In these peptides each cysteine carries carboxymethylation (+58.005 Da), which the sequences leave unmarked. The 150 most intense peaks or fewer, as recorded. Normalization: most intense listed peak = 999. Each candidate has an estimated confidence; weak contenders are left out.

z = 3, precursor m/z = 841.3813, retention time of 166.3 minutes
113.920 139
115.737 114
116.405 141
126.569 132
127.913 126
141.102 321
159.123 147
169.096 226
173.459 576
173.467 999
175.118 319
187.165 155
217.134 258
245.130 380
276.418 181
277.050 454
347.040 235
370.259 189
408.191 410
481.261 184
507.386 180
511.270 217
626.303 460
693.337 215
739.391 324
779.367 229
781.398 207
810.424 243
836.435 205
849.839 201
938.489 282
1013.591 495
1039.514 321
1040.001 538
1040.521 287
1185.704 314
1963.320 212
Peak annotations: 626.303: y5; 277.050: b2; 408.191: int(PFY); 739.391: y6; 1039.514: y17++; 175.118: y1; 938.489: y8; 810.424: y7; 779.367: y13++; 511.270: y4
Likeliest peptide: CDPAPFYLFDEIDQALDAQHR 0.90
Elemental formula: C112H160N28O37S; Calculated mass: 2521.1220 Da; Intensity explained: 31%; Bonds covered: 9 of 20; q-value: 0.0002; Protein: Structural maintenance of chromosomes protein 3 (SMC3, Q9UQE7); Location: 1134-1154; Taxon: Homo sapiens; Residues the ladder does not order: C1-D2, P3-A4, P5-L8, F9-D13, A18-H20

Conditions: Source organism: Homo sapiens. Recorded for this sample: material: immortalized podocytes, streptavidin pulldown. enzyme=trypsin. The instrument was Orbitrap Fusion.